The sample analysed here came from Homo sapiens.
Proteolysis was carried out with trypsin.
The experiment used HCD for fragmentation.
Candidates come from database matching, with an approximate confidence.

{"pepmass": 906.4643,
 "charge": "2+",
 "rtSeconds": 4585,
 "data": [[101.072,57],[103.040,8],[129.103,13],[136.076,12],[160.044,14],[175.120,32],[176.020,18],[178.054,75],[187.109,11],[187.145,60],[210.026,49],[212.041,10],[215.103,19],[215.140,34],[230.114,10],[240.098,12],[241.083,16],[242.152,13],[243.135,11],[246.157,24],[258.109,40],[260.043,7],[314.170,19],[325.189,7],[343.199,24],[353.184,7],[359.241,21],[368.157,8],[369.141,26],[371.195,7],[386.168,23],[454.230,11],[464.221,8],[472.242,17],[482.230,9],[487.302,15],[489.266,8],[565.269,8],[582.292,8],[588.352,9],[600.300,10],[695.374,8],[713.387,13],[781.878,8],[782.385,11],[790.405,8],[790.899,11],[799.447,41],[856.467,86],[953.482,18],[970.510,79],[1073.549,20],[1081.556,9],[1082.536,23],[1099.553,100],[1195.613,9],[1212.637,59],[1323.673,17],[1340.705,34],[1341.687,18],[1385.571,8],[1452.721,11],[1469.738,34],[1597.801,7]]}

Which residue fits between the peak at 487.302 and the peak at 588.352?
The gap is 101.050, which matches threonine (T), residue mass 101.048.

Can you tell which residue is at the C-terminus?
Arginine (R)

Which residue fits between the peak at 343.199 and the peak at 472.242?
The gap is 129.043, which matches glutamate (E), residue mass 129.043.

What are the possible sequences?
1) TLQEQLENGPNTQLAR (very strong, 99%)

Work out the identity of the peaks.
| m/z | ion |
|---|---|
| 175.12 | y1 |
| 246.16 | y2 |
| 359.24 | y3 |
| 487.30 | y4 |
| 588.35 | y5 |
| 799.45 | y7 |
| 856.47 | y8 |
| 970.51 | y9 |
| 1099.55 | y10 |
| 1212.64 | y11 |
| 1340.71 | y12 |
| 1469.74 | y13 |
| 1597.80 | y14 |
| 215.14 | b2 |
| 343.20 | b3 |
| 472.24 | b4 |
| 600.30 | b5 |
| 713.39 | b6 |
| 953.48 | y9-NH3 |
| 1082.54 | y10-NH3 |
| 1195.61 | y11-NH3 |
| 1323.67 | y12-NH3 |
| 1452.72 | y13-NH3 |
| 790.41 | y14-H2O++ |
| 325.19 | b3-H2O |
| 454.23 | b4-H2O |
| 582.29 | b5-H2O |
| 695.37 | b6-H2O |
| 187.15 | a2 |
| 230.11 | internal TQ |
| 240.10 | internal QE-H2O |
| 242.15 | internal LQ |
| 243.14 | internal LE |
| 258.11 | internal QE |
| 353.18 | internal LQE-H2O |
| 368.16 | internal QEQ-H2O |
| 371.20 | internal LQE |
| 386.17 | internal QEQ |
| 101.07 | immonium Q |
| 790.90 | y14-H2O++ isotope |

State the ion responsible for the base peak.
The signal at m/z 1099.553 corresponds to y10, namely the last 10 residues (ENGPNTQLAR), charge 1+.